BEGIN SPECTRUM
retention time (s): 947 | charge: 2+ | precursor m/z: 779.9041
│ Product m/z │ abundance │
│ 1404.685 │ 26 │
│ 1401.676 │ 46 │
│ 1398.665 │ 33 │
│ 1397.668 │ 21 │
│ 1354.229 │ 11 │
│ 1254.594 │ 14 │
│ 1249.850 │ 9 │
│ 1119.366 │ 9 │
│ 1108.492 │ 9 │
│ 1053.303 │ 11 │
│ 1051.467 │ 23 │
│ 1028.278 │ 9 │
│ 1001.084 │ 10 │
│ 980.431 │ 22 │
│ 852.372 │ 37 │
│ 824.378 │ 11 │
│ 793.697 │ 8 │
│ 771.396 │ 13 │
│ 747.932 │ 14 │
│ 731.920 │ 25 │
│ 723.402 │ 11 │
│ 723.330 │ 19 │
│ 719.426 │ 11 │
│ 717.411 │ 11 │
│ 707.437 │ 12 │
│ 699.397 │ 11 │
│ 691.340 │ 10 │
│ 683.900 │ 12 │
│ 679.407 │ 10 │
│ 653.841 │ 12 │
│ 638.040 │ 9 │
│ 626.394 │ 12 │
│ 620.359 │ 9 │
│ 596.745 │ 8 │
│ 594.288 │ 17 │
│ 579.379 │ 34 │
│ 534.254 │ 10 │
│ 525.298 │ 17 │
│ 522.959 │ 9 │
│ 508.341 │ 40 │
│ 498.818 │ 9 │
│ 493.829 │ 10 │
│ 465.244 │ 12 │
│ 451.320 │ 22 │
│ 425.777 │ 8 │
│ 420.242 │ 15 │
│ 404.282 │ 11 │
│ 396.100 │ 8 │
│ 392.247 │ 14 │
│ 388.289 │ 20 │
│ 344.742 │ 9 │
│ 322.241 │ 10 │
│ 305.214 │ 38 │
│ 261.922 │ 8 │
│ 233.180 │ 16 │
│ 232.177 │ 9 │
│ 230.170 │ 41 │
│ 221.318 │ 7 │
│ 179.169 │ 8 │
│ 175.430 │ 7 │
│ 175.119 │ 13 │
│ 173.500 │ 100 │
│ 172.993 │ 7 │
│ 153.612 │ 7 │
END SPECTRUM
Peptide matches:
  (+304.21)-C(+57.02)EEEQAGK(+304.21) - 0.99
Precursor mass error: -1.1 ppm | Measured neutral mass: 1557.794 Da
Fragment assignments: 305.21 whole tag, 451.32 y1, 465.24 b1, 508.34 y2, 579.38 y3, 594.29 b2, 707.44 y4, 723.33 b3, 771.40 p-NH3^2, 824.38 a4, 852.37 b4, 980.43 b5, 1051.47 b6, 1108.49 b7

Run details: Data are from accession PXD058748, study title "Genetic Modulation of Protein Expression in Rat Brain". Species: Rattus norvegicus. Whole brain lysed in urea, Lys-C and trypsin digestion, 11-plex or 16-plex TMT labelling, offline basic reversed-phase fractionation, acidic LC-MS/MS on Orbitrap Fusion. Sample details: material: whole brain. Proteins were proteolysed with trypsin. Data were collected with HCD fragmentation on Orbitrap Fusion.